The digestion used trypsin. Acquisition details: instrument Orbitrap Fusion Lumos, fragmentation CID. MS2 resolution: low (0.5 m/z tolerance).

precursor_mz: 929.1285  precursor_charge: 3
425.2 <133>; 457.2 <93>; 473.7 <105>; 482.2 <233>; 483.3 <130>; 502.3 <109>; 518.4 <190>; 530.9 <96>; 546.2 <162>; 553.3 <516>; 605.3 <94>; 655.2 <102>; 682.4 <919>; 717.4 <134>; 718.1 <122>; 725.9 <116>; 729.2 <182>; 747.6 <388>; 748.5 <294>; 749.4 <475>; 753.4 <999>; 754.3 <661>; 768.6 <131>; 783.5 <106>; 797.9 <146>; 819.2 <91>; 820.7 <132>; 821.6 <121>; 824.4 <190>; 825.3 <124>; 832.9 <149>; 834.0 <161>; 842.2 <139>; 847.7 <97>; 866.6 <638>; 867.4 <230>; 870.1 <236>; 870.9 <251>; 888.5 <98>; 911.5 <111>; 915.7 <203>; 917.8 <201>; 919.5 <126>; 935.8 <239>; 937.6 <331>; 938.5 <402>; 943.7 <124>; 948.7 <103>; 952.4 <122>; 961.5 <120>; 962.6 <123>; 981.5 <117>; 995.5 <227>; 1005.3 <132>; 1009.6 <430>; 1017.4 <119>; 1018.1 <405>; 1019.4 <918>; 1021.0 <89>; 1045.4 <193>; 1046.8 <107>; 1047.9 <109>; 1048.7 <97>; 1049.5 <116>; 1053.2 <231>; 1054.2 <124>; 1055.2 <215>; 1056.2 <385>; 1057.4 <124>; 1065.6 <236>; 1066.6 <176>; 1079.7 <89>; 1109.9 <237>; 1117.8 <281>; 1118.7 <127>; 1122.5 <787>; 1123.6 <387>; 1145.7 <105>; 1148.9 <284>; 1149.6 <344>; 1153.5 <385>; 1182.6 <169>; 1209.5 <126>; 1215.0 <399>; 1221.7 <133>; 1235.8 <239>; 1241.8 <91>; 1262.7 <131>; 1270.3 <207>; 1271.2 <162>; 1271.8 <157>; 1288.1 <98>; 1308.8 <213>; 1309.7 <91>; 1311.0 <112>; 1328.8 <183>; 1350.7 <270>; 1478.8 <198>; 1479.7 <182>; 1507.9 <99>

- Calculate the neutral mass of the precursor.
  Evaluating 3 × (m/z − 1.00728) gives 2784.364 Da.

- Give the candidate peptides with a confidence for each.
  MNVNHLDAVTLVQDLGQALAEAGYDK (fairly confident)

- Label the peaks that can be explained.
  425.2 is y3+ | 482.2 is y4+ | 553.3 is y5+ | 682.4 is y6+ | 753.4 is y7+ | 866.6 is y8+ | 937.6 is y9+ | 1065.6 is y10+ | 1122.5 is y11+ | 1235.8 is y12+ | 1350.7 is y13+ | 1478.8 is y14+ | 981.5 is y19++ | 824.4 is b7+ | 1017.4 is b19++ | 1262.7 is b24++ | 919.5 is y9-H2O+ | 825.3 is b7+ iso1 | 867.4 is y8+ iso1 | 1066.6 is y10+ iso1 | 1123.6 is y11+ iso1 | 1479.7 is y14+ iso1